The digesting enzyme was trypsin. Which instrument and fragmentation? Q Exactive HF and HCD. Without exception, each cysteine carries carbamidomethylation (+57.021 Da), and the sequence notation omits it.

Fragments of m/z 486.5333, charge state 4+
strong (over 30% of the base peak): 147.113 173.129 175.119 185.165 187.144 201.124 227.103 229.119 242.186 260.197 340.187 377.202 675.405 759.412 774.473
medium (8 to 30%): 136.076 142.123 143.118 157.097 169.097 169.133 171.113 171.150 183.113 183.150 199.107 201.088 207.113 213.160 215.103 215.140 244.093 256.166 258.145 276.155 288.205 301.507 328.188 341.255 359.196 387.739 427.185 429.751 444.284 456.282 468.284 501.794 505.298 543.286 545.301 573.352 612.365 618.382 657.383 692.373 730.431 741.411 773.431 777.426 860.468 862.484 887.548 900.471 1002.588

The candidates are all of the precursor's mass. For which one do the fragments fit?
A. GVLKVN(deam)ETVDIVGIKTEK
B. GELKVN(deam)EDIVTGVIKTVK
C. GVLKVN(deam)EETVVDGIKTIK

Result: A, GVLKVN(deam)ETVDIVGIKTEK.

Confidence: very likely
Ion assignments:
y1	147.113
b2	157.097
a3	242.186
y2-18	258.145
y2	276.155
internal VDI	328.188
internal VLK	341.255
y3-18	359.196
y3	377.202
y7^2+	387.739
y8^2+	444.284
internal LKVN(deam)	456.282
y9^2+	501.794
y4	505.298
b6	612.365
y5	618.382
y6-18	657.383
y6	675.405
b7	741.411
y14^2+	773.431
y7	774.473
y8	887.548
y9	1002.588